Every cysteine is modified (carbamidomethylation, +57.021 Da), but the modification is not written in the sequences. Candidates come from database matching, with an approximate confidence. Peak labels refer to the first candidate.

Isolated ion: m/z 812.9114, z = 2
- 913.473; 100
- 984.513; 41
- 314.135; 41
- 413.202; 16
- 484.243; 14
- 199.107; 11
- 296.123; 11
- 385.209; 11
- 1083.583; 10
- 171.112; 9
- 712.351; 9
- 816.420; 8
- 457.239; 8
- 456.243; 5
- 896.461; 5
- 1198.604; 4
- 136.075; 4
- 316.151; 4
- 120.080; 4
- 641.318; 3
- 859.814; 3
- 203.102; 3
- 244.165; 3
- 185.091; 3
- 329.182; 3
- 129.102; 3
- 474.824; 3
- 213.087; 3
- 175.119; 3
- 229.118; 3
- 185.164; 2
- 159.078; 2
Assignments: 175.119: y1 +R, 816.420: y7, 913.473: y8 +P, 457.239: y8^2, 984.513: y9 +A, 1083.583: y10 +V, 1198.604: y11 +D, 229.118: b2 +LD, 641.318: b6, 712.351: b7 +A, 484.243: y9-NH3^2, 171.112: internal VA, 185.091: internal DP-CO, 199.107: internal PT, 213.087: internal DP, 296.123: internal DPT-H2O, 314.135: internal DPT, 316.151: internal TDV, 329.182: internal LNT, 413.202: internal PTDV
Putative peptide: LDPTDVAPPLNTESR, near certain
Molecular formula: C69H113N19O26
Calculated monoisotopic mass: 1623.8104 Da
Precursor mass error: -1.3 ppm
Share of listed intensity explained: 86%
Measured neutral mass: 1623.808 Da
Stretches of unproven order: L1-D2, P3-T4, P9-S14

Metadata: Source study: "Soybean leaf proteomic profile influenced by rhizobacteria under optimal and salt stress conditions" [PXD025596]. Species of origin: Glycine max. Experimental condition: material: leaf; setting: growth chamber, vermiculite; time: 28 days after planting. The digesting enzyme was trypsin. The instrument used was Q Exactive HF.